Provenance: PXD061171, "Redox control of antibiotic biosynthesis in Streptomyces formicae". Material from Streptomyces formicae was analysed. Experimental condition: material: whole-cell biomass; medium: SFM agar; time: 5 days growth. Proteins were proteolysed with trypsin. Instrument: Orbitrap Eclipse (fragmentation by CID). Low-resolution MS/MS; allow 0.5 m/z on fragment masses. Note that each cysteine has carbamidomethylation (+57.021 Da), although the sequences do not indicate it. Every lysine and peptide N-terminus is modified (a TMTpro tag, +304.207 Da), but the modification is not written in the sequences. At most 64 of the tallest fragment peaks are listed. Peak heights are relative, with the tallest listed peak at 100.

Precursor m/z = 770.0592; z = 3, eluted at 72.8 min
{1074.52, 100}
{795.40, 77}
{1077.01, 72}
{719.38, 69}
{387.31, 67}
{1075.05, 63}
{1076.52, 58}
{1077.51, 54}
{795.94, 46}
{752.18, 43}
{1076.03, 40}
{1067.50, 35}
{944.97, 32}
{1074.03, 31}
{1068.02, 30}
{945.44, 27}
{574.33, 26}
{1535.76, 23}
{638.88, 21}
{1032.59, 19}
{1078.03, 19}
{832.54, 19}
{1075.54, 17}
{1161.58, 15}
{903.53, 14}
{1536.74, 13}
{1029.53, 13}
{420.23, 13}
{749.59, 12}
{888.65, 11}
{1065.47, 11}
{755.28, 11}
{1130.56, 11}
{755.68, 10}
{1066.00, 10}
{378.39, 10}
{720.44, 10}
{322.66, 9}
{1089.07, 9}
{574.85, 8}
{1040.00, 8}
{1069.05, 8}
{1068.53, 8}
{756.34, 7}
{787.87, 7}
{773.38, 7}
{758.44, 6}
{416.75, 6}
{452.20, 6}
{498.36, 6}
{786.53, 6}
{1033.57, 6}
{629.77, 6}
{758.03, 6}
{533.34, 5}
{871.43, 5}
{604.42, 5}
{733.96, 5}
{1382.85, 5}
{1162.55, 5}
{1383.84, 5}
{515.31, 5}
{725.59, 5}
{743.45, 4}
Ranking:
#1 DIADLAEETGTDEEALRR	high, 99%
Modifications: only the fixed ones | Theoretical neutral mass: 2307.1515 Da | Share of listed intensity explained: 42% | Cleavages seen: 11 of 17 | Protein match: O-methyltransferase (KY5_0301, A0A291Q0Q7) | Organism: Streptomyces formicae | Neutral mass: 2307.156 Da | Stretches of unproven order: T9-D12, E14-R17
Interpreted peaks:
ion	m/z
y5(2+)	322.66
y6(2+)	387.31
b5(2+)	416.75
b1	420.23
y4-NH3	498.36
b2	533.34
y10(2+)	574.33
b3	604.42
y11(2+)	638.88
b4	719.38
b4 M+1	720.44
y6	773.38
y14-H2O(2+)	786.53
y14(2+)	795.40
b5	832.54
y7-NH3	871.43
y16(2+) or b14-H2O(2+)	888.65
b6	903.53
y17(2+)	944.97
y9-NH3	1029.53
b7	1032.59
b7 M+1	1033.57
b17(2+)	1067.50
y10-NH3	1130.56
b8	1161.58
b8 M+1	1162.55
b12	1535.76
b12 M+1	1536.74